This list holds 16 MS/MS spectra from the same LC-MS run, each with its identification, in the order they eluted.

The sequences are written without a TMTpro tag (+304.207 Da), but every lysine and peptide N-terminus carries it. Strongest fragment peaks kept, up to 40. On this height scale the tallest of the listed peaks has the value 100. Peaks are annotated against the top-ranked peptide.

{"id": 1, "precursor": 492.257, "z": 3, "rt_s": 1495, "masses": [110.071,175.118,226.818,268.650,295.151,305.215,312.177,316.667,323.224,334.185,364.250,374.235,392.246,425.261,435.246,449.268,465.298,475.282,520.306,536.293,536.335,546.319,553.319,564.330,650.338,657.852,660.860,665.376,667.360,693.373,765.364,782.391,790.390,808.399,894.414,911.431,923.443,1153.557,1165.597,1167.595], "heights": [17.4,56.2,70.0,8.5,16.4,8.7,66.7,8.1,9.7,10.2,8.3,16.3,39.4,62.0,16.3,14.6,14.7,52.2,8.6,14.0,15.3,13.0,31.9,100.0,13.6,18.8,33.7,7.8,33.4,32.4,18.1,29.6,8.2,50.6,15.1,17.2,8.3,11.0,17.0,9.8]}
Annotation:
- y1 +R, 175.12
- y2 +H, 312.18
- y3 +I, 425.26
- y4 +Q, 553.32
- y5 +N, 667.36
- y5++, 334.19
- y6 +D, 782.39
- y7 +E, 911.43
- b1 +S, 392.25
- b3 +TA, 564.33
- b4 +E, 693.37
- b5 +D, 808.40
- y2-NH3, 295.15
- y4-NH3, 536.29
- y4-NH3++, 268.65
- y5-NH3, 650.34
- y6-NH3, 765.36
- b2-H2O, 475.28
- b3-H2O, 546.32
- b5-H2O, 790.39
- a1, 364.25
- a2, 465.30
- a3, 536.34
- a4, 665.38
- immonium H, 110.07
- cleaved tag, 305.22
Leading candidate: STAEDNQIHR
Confidence: 99%

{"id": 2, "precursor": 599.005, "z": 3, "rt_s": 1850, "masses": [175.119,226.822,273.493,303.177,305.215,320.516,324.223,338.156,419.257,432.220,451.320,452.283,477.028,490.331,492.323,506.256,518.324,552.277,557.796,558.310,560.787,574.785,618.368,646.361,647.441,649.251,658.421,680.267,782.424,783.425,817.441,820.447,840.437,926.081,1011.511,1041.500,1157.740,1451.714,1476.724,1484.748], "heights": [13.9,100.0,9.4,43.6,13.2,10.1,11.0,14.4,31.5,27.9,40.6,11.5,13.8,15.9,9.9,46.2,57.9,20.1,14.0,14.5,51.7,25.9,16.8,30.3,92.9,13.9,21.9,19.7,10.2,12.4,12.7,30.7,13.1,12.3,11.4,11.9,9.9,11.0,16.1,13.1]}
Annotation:
- y1 +K, 451.32
- y3 +PV, 647.44
- y3++, 324.22
- b1 +F, 452.28
- b3 +GH, 646.36
- b4 +H, 783.43
- b5 +G, 840.44
- b7 +GN, 1011.51
- b7++, 506.26
- b8++ +H, 574.79
- a3, 618.37
- cleaved tag, 305.22
Leading candidate: FGHHGGNHPVK
Confidence: 99%

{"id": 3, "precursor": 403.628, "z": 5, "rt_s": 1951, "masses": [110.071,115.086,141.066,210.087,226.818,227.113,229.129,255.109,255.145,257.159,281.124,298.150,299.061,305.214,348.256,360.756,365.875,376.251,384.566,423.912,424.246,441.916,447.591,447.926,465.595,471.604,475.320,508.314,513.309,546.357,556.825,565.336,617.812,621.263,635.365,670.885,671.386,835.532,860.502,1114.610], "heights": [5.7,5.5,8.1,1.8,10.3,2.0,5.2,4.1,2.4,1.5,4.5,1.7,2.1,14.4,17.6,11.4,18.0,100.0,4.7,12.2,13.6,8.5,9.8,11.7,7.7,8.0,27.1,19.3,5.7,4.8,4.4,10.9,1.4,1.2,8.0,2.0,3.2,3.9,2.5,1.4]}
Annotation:
- y3++ +LKR, 360.76
- y4 +D, 835.53
- b1 +A, 376.25
- b2 +V, 475.32
- b3 +A, 546.36
- a1, 348.26
- cleaved tag, 305.21
Leading candidate: AVAAGM[+15.9949]NPM[+15.9949]DLKR
Confidence: 90%

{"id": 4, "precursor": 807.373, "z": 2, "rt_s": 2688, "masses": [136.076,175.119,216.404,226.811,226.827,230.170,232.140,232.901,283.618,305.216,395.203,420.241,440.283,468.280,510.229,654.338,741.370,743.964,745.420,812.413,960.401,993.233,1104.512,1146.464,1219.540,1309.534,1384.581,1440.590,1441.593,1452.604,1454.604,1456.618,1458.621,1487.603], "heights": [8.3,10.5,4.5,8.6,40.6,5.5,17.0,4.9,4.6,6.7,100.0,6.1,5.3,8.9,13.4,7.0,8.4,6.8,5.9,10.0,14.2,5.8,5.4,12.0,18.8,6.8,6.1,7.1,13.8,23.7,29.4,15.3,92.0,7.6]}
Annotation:
- y1 +R, 175.12
- y3 +GY, 395.20
- y4 +D, 510.23
- y8, 960.40
- y10 +GE, 1146.46
- b1 +Y, 468.28
- b3 +GE, 654.34
- b4 +S, 741.37
- b5 +A, 812.41
- b7 +YE, 1104.51
- b8 +D, 1219.54
- a1, 440.28
- immonium Y, 136.08
- cleaved tag, 305.22
Leading candidate: YGESAYEDGYR
Confidence: 98%

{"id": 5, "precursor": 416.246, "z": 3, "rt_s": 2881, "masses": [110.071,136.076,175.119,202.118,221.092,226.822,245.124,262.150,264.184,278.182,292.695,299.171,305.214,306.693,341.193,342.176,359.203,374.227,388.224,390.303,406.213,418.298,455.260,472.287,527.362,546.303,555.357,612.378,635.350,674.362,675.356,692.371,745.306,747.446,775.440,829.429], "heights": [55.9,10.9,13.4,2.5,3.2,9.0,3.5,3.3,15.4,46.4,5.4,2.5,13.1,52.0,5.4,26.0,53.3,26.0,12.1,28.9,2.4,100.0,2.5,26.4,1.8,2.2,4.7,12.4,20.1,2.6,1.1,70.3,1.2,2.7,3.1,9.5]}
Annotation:
- y1 +R, 175.12
- y2 +S, 262.15
- y3 +P, 359.20
- y4 +L, 472.29
- y5 +Y, 635.35
- y6 +G, 692.37
- y7 +H, 829.43
- b1 +L, 418.30
- b2 +H, 555.36
- b2++, 278.18
- b3 +G, 612.38
- b3++, 306.69
- b4 +Y, 775.44
- b4++, 388.22
- y2-NH3, 245.12
- y3-H2O, 341.19
- y3-NH3, 342.18
- y4-NH3, 455.26
- y6-H2O, 674.36
- y7-H2O++, 406.21
- a1, 390.30
- a2, 527.36
- a4, 747.45
- int GY, 221.09
- immonium H, 110.07
- immonium Y, 136.08
- cleaved tag, 305.21
Leading candidate: LHGYLPSR
Confidence: 99%

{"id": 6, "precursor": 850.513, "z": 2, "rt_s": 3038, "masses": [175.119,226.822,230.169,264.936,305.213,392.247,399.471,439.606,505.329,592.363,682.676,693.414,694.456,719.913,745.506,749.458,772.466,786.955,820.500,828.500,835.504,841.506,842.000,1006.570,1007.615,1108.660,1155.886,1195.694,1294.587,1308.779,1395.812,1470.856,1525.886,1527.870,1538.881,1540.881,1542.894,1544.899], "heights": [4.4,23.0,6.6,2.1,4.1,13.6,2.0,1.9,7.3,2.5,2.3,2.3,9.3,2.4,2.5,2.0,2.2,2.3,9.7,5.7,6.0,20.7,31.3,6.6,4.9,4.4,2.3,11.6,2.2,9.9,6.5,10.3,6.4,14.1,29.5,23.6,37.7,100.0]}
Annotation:
- y1 +R, 175.12
- y3 +SK, 694.46
- y6 +IAE, 1007.62
- y7 +T, 1108.66
- y8 +S, 1195.69
- y9 +I, 1308.78
- b1 +S, 392.25
- b2 +I, 505.33
- b3 +S, 592.36
- b4 +T, 693.41
- b7 +IAE, 1006.57
- b9 +SK, 1525.89
- p-H2O++, 841.51
- p-NH3++, 842.00
- cleaved tag, 305.21
Leading candidate: SISTIAESKR
Confidence: 99%

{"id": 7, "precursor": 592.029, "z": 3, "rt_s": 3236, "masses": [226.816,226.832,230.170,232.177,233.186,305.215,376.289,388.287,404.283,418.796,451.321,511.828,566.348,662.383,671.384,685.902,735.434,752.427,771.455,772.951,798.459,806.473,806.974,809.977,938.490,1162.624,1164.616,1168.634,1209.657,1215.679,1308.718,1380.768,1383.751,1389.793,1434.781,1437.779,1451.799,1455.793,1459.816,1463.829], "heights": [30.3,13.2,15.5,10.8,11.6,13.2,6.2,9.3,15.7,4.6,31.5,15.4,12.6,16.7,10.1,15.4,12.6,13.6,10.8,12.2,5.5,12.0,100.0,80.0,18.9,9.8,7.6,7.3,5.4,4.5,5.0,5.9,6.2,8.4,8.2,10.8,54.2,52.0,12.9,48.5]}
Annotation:
- y1 +K, 451.32
- y2 +D, 566.35
- y3 +W, 752.43
- y5 +GE, 938.49
- y6++ +K, 685.90
- b1 +V, 404.28
- b2++ +K, 418.80
- b4++ +GE, 511.83
- b6++ +WD, 662.38
- a1, 376.29
- cleaved tag, 305.22
Leading candidate: VKGEWDK
Confidence: 99%

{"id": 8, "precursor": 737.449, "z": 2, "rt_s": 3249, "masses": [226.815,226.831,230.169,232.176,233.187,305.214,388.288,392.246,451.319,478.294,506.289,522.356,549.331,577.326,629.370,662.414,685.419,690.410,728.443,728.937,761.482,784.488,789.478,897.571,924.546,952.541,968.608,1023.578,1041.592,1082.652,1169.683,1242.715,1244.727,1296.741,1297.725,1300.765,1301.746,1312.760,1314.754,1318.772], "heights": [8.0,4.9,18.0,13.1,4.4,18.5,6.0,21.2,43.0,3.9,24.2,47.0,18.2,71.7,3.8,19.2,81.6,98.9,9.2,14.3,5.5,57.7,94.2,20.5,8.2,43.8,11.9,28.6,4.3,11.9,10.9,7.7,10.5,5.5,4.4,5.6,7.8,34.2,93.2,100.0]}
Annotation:
- y1 +K, 451.32
- y2 +A, 522.36
- y3 +Y, 685.42
- y4 +V, 784.49
- y5 +I, 897.57
- y6 +A, 968.61
- y7 +N, 1082.65
- b1 +S, 392.25
- b2 +N, 506.29
- b3 +A, 577.33
- b4 +I, 690.41
- b5 +V, 789.48
- b6 +Y, 952.54
- b7 +A, 1023.58
- a2, 478.29
- a3, 549.33
- a4, 662.41
- a5, 761.48
- a6, 924.55
- p-H2O++, 728.44
- p-NH3++, 728.94
- cleaved tag, 305.21
Leading candidate: SNAIVYAK
Confidence: 99%

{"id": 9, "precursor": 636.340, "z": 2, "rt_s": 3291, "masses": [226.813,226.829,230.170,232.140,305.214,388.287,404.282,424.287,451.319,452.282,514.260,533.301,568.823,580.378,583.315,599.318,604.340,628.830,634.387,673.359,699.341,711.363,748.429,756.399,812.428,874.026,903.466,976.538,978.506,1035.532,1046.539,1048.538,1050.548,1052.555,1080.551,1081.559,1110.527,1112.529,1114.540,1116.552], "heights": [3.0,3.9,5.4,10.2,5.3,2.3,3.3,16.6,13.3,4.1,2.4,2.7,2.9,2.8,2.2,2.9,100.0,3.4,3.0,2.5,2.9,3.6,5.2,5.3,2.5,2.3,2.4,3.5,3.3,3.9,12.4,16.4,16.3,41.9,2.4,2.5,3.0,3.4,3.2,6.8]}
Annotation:
- y2 +GR, 232.14
- y6, 673.36
- b1 +F, 452.28
- b2 +M[+15.9949], 599.32
- b4 +VN, 812.43
- y7-CH4SO, 756.40
- b3-CH4SO, 634.39
- b4-CH4SO, 748.43
- b6-CH4SO, 976.54
- a1, 424.29
- p-CH4SO++, 604.34
- cleaved tag, 305.21
Leading candidate: FM[+15.9949]VNVEGR
Confidence: 90%

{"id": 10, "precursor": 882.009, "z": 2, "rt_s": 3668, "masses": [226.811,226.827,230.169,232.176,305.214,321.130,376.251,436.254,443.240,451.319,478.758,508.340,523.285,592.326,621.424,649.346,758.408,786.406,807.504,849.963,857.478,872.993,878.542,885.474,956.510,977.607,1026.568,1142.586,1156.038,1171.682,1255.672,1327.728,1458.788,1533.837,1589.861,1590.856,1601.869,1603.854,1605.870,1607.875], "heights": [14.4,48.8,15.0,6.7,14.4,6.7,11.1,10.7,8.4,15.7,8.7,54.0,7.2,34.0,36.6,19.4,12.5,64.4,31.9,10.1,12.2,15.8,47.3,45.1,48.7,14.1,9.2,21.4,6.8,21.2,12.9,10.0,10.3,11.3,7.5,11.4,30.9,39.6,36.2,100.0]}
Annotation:
- y1 +K, 451.32
- y2 +G, 508.34
- y3 +L, 621.42
- y4 +W, 807.50
- y5 +A, 878.54
- y6 +V, 977.61
- y8 +GH, 1171.68
- b1 +A, 376.25
- b3 +TD, 592.33
- b4 +G, 649.35
- b5 +H, 786.41
- b6 +V, 885.47
- b6++, 443.24
- b7 +A, 956.51
- b7++, 478.76
- b8 +W, 1142.59
- b9 +L, 1255.67
- a5, 758.41
- a6, 857.48
- p-H2O++, 872.99
- cleaved tag, 305.21
Leading candidate: ATDGHVAWLGK
Confidence: 99%

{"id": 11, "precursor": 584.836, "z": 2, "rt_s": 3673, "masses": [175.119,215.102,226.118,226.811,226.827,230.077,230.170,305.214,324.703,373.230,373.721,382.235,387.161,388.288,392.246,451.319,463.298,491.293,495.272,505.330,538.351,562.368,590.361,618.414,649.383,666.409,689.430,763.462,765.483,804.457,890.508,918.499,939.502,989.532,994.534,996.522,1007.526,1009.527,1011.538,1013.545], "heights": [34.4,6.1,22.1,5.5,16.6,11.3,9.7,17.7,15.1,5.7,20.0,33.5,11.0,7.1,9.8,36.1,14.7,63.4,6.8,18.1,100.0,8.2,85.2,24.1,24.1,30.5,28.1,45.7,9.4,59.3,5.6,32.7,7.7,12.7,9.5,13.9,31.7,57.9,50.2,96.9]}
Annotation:
- y1 +R, 175.12
- b1 +S, 392.25
- b2 +I, 505.33
- b3 +L, 618.41
- b4 +F, 765.48
- y3-NH3, 387.16
- cleaved tag, 305.21
Leading candidate: SILFNDR
Confidence: 90%
Likely also present: WVVDNAPQSK (3+), giving y1 451.32, y2 538.35, b2 590.36, y3 666.41, b3 689.43, y4 763.46, b4 804.46, b5 918.50, b6 989.53

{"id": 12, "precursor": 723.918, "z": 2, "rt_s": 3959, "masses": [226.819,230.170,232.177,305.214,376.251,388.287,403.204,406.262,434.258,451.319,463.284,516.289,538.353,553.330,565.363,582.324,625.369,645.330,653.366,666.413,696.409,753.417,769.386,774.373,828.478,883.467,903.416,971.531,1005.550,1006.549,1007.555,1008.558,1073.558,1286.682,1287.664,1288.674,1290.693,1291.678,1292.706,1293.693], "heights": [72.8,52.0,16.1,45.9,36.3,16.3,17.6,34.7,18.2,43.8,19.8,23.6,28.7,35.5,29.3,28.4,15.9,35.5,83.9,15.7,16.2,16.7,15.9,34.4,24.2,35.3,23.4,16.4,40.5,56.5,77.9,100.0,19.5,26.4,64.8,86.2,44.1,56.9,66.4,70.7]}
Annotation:
- y1 +K, 451.32
- y3 +GG, 565.36
- b1 +E, 434.26
- b4 +MGF, 769.39
- a1, 406.26
- cleaved tag, 305.21
Leading candidate: EMGFIGGK
Confidence: 90%
Likely also present: TFIGIKEEEINNR (3+), giving y3 403.20, y4 516.29, b2 553.33, y5 645.33, b3 666.41, y6 774.37, y7 903.42

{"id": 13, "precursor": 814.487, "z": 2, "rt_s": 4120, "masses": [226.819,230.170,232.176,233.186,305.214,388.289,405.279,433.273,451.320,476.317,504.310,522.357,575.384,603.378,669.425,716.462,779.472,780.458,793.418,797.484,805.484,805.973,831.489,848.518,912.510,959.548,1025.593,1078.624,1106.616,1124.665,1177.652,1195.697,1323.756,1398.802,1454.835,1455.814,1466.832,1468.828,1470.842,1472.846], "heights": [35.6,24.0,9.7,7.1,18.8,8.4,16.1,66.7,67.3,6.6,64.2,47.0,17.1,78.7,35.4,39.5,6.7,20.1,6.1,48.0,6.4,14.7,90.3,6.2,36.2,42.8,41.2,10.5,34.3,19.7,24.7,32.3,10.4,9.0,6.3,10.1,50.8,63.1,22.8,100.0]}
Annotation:
- y1 +K, 451.32
- y2 +A, 522.36
- y3 +F, 669.43
- y4 +Q, 797.48
- y5 +D, 912.51
- y6 +L, 1025.59
- y7 +V, 1124.67
- y8 +A, 1195.70
- b1 +Q, 433.27
- b2 +A, 504.31
- b3 +V, 603.38
- b4 +L, 716.46
- b5 +D, 831.49
- b6 +Q, 959.55
- b7 +F, 1106.62
- b8 +A, 1177.65
- y4-H2O, 779.47
- y4-NH3, 780.46
- a1, 405.28
- a2, 476.32
- a3, 575.38
- a7, 1078.62
- p-H2O++, 805.48
- p-NH3++, 805.97
- cleaved tag, 305.21
Leading candidate: QAVLDQFAK
Confidence: 99%

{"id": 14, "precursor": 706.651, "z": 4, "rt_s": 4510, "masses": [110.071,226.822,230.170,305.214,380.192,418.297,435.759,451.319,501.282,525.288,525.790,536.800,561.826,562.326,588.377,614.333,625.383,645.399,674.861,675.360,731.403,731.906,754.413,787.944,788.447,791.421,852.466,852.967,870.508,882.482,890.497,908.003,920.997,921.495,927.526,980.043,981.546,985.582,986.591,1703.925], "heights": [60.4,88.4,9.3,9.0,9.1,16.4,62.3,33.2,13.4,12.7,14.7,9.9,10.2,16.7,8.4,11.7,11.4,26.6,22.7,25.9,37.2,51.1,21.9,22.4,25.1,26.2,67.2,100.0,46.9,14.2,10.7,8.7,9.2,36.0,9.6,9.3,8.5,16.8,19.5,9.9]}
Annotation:
- y1 +K, 451.32
- y2 +H, 588.38
- y3 +G, 645.40
- y5 +PQ, 870.51
- y5++, 435.76
- b7++, 525.29
- b10++ +GLE, 674.86
- b11++ +L, 731.40
- b12++ +I, 787.94
- b13 +E, 1703.93
- b13++, 852.47
- b14++ +H, 921.00
- b14+++, 614.33
- int IEH, 380.19
- immonium H, 110.07
- cleaved tag, 305.21
- b7++ isotope, 525.79
- b10++ isotope, 675.36
- b11++ isotope, 731.91
- b12++ isotope, 788.45
- b13++ isotope, 852.97
Leading candidate: AGTRFPDGLELIEHIPQGHK
Confidence: 99%

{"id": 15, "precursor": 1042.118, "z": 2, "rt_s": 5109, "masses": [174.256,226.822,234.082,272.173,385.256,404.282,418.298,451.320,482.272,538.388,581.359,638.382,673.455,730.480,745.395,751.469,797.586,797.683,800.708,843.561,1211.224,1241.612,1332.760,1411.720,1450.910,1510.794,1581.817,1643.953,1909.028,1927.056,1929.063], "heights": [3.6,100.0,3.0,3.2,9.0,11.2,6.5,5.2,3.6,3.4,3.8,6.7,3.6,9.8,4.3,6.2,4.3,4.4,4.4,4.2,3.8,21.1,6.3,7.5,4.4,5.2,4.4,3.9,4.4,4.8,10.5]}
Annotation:
- y1 +K, 451.32
- y10, 1332.76
- b1 +I, 418.30
- b2 +Y, 581.36
- b3 +G, 638.38
- b4 +I, 751.47
Leading candidate: IYGIPVSDVAALEK
Confidence: 90%
Likely also present: VVAVGLPPESMSLDIPR (2+), giving y2 272.17, y3 385.26, b4 673.46, b5 730.48, b6 843.56, y11 1241.61, y13 1411.72, y14 1510.79

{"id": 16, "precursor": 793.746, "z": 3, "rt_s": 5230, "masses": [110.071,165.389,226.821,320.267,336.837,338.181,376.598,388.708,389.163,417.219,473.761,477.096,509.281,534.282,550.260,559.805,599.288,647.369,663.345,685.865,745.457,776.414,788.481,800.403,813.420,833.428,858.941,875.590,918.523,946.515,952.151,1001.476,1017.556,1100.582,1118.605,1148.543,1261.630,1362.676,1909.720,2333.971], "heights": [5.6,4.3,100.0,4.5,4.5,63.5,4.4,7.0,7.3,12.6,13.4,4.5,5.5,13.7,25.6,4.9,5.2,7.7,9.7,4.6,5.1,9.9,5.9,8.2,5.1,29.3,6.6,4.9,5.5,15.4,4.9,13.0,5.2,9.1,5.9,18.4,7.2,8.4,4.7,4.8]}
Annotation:
- y2 +YR, 338.18
- y4 +PD, 550.26
- y5 +I, 663.35
- y6 +H, 800.40
- y8 +SN, 1001.48
- y9 +F, 1148.54
- y10 +L, 1261.63
- y11 +T, 1362.68
- b2 +ND, 534.28
- b3 +I, 647.37
- b4 +E, 776.41
- b5 +G, 833.43
- b6 +L, 946.52
- b7 +A, 1017.56
- b8 +T, 1118.61
- b13++, 858.94
- b8-H2O, 1100.58
- a6, 918.52
- immonium H, 110.07
Leading candidate: NDIEGLATLFSNHIPDYR
Confidence: 99%

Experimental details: Peptides were generated by digestion with trypsin. The mass spectrometer was Orbitrap Fusion Lumos.